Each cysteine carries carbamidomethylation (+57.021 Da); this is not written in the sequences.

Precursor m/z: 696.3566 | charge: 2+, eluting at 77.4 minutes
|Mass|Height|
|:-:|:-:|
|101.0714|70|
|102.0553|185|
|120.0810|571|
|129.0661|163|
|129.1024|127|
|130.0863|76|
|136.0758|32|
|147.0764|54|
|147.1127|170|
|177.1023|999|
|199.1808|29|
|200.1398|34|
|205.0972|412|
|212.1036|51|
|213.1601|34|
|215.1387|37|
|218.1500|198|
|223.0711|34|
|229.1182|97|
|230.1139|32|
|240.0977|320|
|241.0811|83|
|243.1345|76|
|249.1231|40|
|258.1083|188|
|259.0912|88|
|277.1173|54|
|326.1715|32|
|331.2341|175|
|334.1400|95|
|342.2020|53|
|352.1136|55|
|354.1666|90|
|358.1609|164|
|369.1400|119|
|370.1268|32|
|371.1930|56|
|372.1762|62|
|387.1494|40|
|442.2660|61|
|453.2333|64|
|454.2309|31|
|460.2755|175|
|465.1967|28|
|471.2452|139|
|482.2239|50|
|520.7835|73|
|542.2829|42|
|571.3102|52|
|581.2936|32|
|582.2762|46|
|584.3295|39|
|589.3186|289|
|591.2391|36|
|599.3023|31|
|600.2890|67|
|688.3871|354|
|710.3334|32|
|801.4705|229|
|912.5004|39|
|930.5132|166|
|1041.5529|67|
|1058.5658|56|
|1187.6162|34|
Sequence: GFEQEIVEELAK 99%
Modified residues: none | Elemental formula: C62H98N14O22 | Theoretical neutral mass: 1390.6980 Da | Intensity explained: 87% | Bonds covered: 10 of 11 | Residues whose order the peaks leave open: G1-F2
Interpreted peaks: y1 (147.1127), y2 (218.1500), y3 (331.2341), y4 (460.2755), y5 (589.3186), y6 (688.3871), y7 (801.4705), y8 (930.5132), y9 (1058.5658), y10 (1187.6162), b2 (205.0972), b3 (334.1400), b5 (591.2391), y1-H2O (129.1024), y1-NH3 (130.0863), y2-H2O (200.1398), y4-H2O (442.2660), y5-H2O (571.3102), y8-H2O (912.5004), y9-NH3 (1041.5529), y9-H2O^2 (520.7835), a2 (177.1023), internal IV (213.1601), internal EI-CO (215.1387), internal VE (229.1182), internal EQ-CO (230.1139), internal EQ-H2O (240.0977), internal EE-H2O (241.0811), internal EI (243.1345), internal FE-CO (249.1231), internal EQ (258.1083), internal EE (259.0912), internal FE (277.1173), internal EIV (342.2020), internal EEL-H2O (354.1666), internal VEE (358.1609), internal EQE-H2O (369.1400), internal QEI (371.1930), internal EEL (372.1762), internal EQE (387.1494), internal EIVE (471.2452), immonium Q (101.0714), immonium E (102.0553), immonium F (120.0810)

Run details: Cleavage enzyme: trypsin. MS/MS on Q Exactive, fragmentation by HCD.